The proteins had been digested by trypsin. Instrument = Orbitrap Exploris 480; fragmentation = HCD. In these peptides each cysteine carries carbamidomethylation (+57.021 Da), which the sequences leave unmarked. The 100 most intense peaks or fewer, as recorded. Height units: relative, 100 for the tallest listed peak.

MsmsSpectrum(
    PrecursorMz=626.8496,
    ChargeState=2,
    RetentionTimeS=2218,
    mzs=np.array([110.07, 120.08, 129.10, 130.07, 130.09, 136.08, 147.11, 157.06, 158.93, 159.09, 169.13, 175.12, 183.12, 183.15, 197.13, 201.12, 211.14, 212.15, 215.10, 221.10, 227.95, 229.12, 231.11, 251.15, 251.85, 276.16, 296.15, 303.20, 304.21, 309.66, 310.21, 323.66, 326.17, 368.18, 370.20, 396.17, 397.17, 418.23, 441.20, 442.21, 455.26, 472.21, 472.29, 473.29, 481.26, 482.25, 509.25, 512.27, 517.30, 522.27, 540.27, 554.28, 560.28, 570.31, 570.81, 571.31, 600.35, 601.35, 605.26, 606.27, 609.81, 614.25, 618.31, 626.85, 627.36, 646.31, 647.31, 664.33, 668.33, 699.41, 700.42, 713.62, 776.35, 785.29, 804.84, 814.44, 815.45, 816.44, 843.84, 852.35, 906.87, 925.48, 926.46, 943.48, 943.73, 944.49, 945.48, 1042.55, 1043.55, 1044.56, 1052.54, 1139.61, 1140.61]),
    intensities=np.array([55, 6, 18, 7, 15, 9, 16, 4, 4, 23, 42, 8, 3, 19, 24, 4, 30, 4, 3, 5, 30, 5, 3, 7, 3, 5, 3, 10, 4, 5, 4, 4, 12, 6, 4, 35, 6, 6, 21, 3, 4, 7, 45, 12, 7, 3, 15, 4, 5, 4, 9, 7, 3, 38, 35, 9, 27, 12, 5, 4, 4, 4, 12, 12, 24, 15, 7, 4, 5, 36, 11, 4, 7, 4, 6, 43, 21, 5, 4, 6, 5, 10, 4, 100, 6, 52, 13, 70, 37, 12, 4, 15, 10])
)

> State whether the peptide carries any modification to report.
The answer is no.

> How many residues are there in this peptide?
11 residues long.

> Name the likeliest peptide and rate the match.
1. LPVEDVQPLSR (secure, 99%)

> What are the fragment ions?
169.13 internal PV-28, 175.12 y1, 183.15 a2, 197.13 internal PV, 201.12 internal LS, 211.14 b2, 212.15 b2 iso1, 215.10 internal DV, 229.12 internal VE, 310.21 b3, 326.17 internal PVE, 441.20 internal PVED, 442.21 internal PVED iso1, 455.26 y4-17, 472.29 y4, 473.29 y4 iso1, 540.27 internal PVEDV, 554.28 b5, 570.31 y10^2+, 570.81 y10^2+ iso1, 571.31 y10^2+ iso2, 600.35 y5, 601.35 y5 iso1, 626.85 precursor^2+, 668.33 internal PVEDVQ, 699.41 y6, 700.42 y6 iso1, 814.44 y7, 815.45 y7 iso1, 925.48 y8-18, 926.46 y8-17, 943.48 y8, 944.49 y8 iso1, 945.48 y8 iso2, 1042.55 y9, 1043.55 y9 iso1, 1044.56 y9 iso2, 1139.61 y10, 1140.61 y10 iso1

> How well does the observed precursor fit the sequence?
Taking 626.8484 as the calculated m/z, the error equals +1.9 ppm.

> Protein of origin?
ATP-binding cassette sub-family A member 8 (ABCA8, A0A0P6IZU0, Heterocephalus glaber), residues 1550 to 1560; number of other genes with the same peptide: 2.

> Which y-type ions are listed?
y1, y4, y5, y6, y7, y8, y9 and y10.